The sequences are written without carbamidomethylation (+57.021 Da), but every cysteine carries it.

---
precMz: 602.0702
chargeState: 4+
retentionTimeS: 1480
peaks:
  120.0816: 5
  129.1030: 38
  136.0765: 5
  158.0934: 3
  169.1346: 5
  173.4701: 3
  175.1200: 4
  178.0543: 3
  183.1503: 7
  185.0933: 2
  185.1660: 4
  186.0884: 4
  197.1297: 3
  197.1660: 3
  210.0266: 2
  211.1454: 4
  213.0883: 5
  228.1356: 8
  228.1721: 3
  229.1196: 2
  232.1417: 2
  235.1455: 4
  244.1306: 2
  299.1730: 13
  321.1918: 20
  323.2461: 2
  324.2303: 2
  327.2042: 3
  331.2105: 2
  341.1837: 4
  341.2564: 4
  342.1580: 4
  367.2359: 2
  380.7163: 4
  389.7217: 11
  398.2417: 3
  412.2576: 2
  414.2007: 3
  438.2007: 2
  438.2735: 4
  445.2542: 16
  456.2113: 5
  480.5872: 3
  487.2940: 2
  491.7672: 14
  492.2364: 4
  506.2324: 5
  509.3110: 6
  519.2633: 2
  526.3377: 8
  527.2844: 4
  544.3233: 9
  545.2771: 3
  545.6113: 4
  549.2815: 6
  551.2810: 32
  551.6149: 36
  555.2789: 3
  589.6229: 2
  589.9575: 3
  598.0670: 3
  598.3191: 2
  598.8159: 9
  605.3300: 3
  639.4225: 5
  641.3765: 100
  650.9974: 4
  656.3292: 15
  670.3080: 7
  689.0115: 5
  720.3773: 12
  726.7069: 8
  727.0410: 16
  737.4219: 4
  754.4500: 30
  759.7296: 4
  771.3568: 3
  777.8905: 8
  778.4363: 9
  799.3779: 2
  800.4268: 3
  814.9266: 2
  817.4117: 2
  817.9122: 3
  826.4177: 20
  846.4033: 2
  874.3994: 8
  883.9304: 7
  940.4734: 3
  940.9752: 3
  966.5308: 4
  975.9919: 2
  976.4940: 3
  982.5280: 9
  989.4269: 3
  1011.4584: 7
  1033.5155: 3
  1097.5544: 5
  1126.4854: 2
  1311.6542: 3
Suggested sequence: KVLNAIDPDKDVDGFHPVNVGR
Confidence: firm, 99%
Molecular formula: C106H169N31O33 | Monoisotopic mass: 2404.2499 Da | Matched intensity: 80% | Bonds covered: 20 of 21 | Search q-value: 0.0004 | Organism: Kuenenia stuttgartiensis | Precursor neutral mass: 2404.252 Da | Stretches of unproven order: G14-F15
Annotation: 175.1200 (y1) | 232.1417 (y2) | 331.2105 (y3) | 445.2542 (y4) | 544.3233 (y5) | 641.3765 (y6) | 321.1918 (y6^2) | 778.4363 (y7) | 389.7217 (y7^2) | 982.5280 (y9) | 491.7672 (y9^2) | 1097.5544 (y10) | 549.2815 (y10^2) | 598.8159 (y11^2) | 1311.6542 (y12) | 656.3292 (y12^2) | 720.3773 (y13^2) | 480.5872 (y13^3) | 777.8905 (y14^2) | 826.4177 (y15^2) | 551.2810 (y15^3) | 883.9304 (y16^2) | 589.6229 (y16^3) | 940.4734 (y17^2) | 975.9919 (y18^2) | 650.9974 (y18^3) | 689.0115 (y19^3) | 726.7069 (y20^3) | 759.7296 (y21^3) | 228.1721 (b2) | 341.2564 (b3) | 526.3377 (b5) | 639.4225 (b6) | 754.4500 (b7) | 966.5308 (b9) | 605.3300 (b11^2) | 158.0934 (y1-NH3) | 817.4117 (y15-H2O^2) | 817.9122 (y15-NH3^2) | 211.1454 (b2-NH3) | 323.2461 (b3-H2O) | 324.2303 (b3-NH3) | 438.2735 (b4-NH3) | 509.3110 (b5-NH3) | 737.4219 (b7-NH3) | 169.1346 (internal PV-CO) | 185.0933 (internal DP-CO) | 186.0884 (internal NA) | 197.1297 (internal PV) | 213.0883 (internal DP) | 228.1356 (internal LN) | 229.1196 (internal ID) | 244.1306 (internal DK) | 299.1730 (internal LNA) | 327.2042 (internal VLN) | 341.1837 (internal PDK) | 342.1580 (internal GFH) | 398.2417 (internal VLNA) | 412.2576 (internal LNAI) | 414.2007 (internal NAID) | 456.2113 (internal DPDK) | 555.2789 (internal PDKDV) | 670.3080 (internal PDKDVD) | 120.0816 (F immonium) | 551.6149 (y15^3+i) | 589.9575 (y16^3+i) | 727.0410 (y20^3+i) | 940.9752 (y17^2+i) | 976.4940 (y18^2+i)

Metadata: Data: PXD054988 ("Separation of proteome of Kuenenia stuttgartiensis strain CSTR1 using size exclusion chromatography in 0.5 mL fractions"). The biological source of the sample is Candidatus Kuenenia stuttgartensis. Sample conditions: run type: fraction series; strain: CSTR1; material: cell extract; extract: size exclusion fraction F18 (0.5 mL); fraction: F18. Digest: trypsin. Spectra were acquired by HCD fragmentation; the instrument was Orbitrap Fusion.